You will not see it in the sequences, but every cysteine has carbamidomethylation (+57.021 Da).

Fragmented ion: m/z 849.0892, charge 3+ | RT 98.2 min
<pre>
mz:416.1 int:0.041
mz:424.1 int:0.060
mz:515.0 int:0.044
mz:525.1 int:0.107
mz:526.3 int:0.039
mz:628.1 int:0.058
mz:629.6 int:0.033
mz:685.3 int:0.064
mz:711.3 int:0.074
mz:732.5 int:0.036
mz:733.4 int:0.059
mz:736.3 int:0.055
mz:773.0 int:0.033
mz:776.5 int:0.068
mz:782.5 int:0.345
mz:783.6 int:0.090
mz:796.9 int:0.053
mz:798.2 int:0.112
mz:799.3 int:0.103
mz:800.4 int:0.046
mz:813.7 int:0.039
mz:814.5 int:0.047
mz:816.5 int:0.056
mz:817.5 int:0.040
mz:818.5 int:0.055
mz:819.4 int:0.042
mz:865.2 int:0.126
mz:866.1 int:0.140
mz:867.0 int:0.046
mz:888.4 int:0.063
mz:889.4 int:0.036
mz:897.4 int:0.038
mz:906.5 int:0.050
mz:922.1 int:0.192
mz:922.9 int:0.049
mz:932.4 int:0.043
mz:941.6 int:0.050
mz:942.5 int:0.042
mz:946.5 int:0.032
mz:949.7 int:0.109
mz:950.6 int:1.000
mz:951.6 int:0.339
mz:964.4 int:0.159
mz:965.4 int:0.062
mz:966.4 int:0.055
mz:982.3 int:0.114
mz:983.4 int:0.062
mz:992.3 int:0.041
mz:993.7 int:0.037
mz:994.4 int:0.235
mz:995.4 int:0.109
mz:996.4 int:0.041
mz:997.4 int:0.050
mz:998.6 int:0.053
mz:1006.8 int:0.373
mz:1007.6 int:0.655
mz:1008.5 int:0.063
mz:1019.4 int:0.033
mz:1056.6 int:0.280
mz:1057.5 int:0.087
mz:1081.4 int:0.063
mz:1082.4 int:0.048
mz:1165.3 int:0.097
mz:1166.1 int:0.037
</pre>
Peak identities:
515.0  b5-H2O
525.1  y5
526.3  y5 iso1
711.3  y6
782.5  y15++
798.2  y7
865.2  y16++ or b17-H2O++
897.4  y8
922.1  y17++
950.6  y18++
964.4  b9-H2O
982.3  b9
983.4  b9 iso1
994.4  y9
995.4  y9 iso1
1006.8  y19++
1056.6  y20++
1081.4  y10
1082.4  y10 iso1
1165.3  y22++
Rank 1: ESGCVLGLR(+10.01)PGAQESPVSWPEGSK(+8.01)
Confidence: 0.99
Chemical formula: C96[13C]12H171N25[15N]6O37S
Intensity explained: 52%
Organism: Homo sapiens

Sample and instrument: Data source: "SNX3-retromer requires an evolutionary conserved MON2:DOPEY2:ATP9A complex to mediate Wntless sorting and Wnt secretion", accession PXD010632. Source species: Homo sapiens. Experimental condition: strain: RPE-1; material: cell lysate; extract: GFP nanotrap immunoprecipitation; silac channels: GFP (light), GFP-SNX3 (medium), GFP-SNX12 (heavy). Enzymatic digestion was performed using trypsin. Fragmentation was carried out by CID, with LTQ Orbitrap Velos as the instrument. Expect fragment mass errors of up to 0.5 m/z.